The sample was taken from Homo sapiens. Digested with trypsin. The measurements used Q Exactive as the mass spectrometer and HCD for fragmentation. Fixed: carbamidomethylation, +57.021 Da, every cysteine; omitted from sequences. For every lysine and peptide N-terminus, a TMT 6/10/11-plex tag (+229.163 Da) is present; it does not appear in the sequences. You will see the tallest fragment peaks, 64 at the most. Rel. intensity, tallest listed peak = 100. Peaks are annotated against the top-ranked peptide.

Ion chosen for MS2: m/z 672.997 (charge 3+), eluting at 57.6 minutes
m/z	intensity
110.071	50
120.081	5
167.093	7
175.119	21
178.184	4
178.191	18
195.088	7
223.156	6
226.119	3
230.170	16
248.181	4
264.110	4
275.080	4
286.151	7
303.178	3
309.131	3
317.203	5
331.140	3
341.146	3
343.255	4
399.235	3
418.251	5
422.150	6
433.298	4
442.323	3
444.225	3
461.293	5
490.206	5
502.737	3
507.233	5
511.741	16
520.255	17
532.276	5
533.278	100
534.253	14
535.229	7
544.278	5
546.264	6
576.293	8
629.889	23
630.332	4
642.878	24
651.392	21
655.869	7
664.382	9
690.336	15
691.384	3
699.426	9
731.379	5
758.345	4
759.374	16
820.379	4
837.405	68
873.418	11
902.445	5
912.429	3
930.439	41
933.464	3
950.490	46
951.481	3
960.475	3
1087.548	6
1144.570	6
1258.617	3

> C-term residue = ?
R, that is, arginine.

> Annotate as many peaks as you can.
175.119 y1 | 303.178 y2 | 576.293 y4 | 690.336 y5 | 837.405 y6 | 950.490 y7 | 1087.548 y8 | 544.278 y8(2+) | 1144.570 y9 | 1258.617 y10 | 317.203 b1 | 418.251 b2 | 533.278 b3 | 630.332 b4 | 759.374 b5 | 873.418 b6 | 930.439 b7 | 534.253 b8(2+) | 286.151 y2-17 | 399.235 y3-17 | 820.379 y6-17 | 933.464 y7-17 | 912.429 b7-18 | 731.379 a5 | 902.445 a7 | 167.093 int(GH-28) | 195.088 int(GH) | 275.080 int(NC) | 309.131 int(NGH) | 341.146 int(PEN) | 422.150 int(FNC) | 535.229 int(PENGH) | 110.071 H immonium | 120.081 F immonium | 230.170 cleaved tag

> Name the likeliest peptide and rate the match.
STDPENGHIFNCIQR
Assignment confidence: very strong